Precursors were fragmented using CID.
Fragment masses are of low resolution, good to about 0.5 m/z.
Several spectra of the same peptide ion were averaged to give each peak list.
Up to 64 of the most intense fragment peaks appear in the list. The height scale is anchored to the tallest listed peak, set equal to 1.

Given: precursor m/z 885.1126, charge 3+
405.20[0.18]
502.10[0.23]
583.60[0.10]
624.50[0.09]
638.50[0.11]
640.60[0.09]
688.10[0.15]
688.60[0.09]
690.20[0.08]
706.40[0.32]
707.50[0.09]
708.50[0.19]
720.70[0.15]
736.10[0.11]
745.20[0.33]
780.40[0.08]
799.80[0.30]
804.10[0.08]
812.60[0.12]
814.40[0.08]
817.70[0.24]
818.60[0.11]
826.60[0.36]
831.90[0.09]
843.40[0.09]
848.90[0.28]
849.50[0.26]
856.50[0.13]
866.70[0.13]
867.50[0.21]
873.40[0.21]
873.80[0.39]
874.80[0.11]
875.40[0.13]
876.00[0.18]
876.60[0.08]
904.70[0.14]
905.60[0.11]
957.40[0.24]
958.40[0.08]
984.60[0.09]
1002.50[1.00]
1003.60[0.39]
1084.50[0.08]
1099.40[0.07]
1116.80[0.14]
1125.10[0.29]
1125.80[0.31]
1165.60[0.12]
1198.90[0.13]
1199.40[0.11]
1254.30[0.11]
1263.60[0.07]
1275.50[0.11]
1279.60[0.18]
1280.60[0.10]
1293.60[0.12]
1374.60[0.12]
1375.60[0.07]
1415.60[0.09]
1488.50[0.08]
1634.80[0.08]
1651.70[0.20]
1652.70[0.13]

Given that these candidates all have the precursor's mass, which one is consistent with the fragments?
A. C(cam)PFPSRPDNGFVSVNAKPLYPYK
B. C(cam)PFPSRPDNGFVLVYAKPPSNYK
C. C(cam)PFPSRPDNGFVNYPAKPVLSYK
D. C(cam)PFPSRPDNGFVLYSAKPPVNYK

The answer is C.

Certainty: 99%
Peak annotations:
405.20 b3
502.10 b4
638.50 b11++
640.60 y11++
688.10 b12++
690.20 y12++
706.40 y6
707.50 y6 M+1
745.20 b6 or b13++
814.40 a7
826.60 b14++
831.90 y22+++
848.90 y15++
957.40 b8
958.40 b8 M+1
984.60 y9-H2O
1002.50 y9
1003.60 y9 M+1
1125.10 y20++
1165.60 y10
1198.90 y21++
1254.30 b22++
1275.50 b11
1279.60 y11
1280.60 y11 M+1
1374.60 b12
1375.60 b12 M+1
1488.50 b13
1651.70 b14
1652.70 b14 M+1